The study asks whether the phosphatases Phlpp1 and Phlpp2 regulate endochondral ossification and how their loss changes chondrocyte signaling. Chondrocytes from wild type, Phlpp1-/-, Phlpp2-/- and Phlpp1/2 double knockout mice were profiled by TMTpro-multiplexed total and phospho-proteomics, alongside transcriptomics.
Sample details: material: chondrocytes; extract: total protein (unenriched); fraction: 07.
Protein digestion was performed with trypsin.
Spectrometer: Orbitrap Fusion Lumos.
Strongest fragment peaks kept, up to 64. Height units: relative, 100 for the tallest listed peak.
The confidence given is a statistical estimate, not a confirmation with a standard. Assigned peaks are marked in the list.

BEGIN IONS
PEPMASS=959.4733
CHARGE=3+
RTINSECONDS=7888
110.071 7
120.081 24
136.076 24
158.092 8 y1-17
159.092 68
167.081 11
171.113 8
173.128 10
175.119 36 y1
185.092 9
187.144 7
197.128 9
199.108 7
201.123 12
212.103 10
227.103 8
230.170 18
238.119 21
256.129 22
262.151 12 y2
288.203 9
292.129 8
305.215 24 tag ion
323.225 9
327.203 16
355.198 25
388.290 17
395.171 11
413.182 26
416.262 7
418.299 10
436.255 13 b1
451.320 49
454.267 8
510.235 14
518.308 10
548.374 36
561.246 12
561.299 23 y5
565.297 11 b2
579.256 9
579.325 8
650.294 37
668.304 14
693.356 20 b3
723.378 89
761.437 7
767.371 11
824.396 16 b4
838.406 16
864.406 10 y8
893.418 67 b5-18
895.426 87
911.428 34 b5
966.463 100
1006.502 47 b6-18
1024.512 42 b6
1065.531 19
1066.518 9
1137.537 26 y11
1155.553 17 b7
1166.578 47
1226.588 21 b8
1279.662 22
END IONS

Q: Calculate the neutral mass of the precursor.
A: A neutral mass of 2875.398 Da follows from (m/z − 1.00728) × 3.

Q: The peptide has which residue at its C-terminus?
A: R = arginine.

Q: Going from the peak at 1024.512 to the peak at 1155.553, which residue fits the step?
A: The residue mass of methionine (M) is 131.040, which matches the gap of 131.041.

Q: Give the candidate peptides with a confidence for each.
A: [TMTpro]-MEQMSLMALADTIATTSTDIGESR, 99%

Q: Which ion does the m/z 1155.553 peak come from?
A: m/z 1155.553 is identified as b7, representing the first 7 residues (MEQMSLM), charge 1+.